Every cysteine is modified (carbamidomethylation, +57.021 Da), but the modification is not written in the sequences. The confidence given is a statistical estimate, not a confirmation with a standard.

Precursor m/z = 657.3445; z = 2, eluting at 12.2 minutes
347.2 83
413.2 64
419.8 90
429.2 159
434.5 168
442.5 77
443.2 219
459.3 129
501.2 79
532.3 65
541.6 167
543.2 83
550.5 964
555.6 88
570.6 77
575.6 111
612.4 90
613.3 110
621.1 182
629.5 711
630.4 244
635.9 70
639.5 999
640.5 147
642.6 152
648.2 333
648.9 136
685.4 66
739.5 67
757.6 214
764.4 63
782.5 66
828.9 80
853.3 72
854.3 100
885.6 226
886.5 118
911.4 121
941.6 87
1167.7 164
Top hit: VDVDQQPARGTK
Probability correct: 99%
Formula: C54H92N18O20 | Precursor error: +0.7 ppm | Intensity explained: 55% | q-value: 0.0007 | From protein: Pyruvate carboxylase (pyc, Q9KWU4) | Taxon: Bacillus subtilis
Fragment annotation: 532.3 y_5, 629.5 y_6, 757.6 y_7, 885.6 y_8, 501.2 y_9(2+), 550.5 y_10(2+), 429.2 b_4, 685.4 b_6, 782.5 b_7, 1167.7 b_11, 612.4 y_6-NH3, 739.5 y_7-H2O, 434.5 y_8-H2O(2+), 764.4 b_7-H2O, 443.2 y_8(2+) or y_4-H2O, 648.2 parent-H2O(2+), 630.4 y_6 13C, 886.5 y_8 13C

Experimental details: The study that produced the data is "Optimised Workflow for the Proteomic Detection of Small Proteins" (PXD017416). The sample derives from Bacillus subtilis subsp. subtilis str. 168. Recorded for this sample: strain: 168 trp+; material: cells (intracellular proteins); extract: Lys-C digest; method: LTQ Orbitrap Elite, CID. Ion dissociation was performed by CID. Fragment tolerance: 0.5 m/z.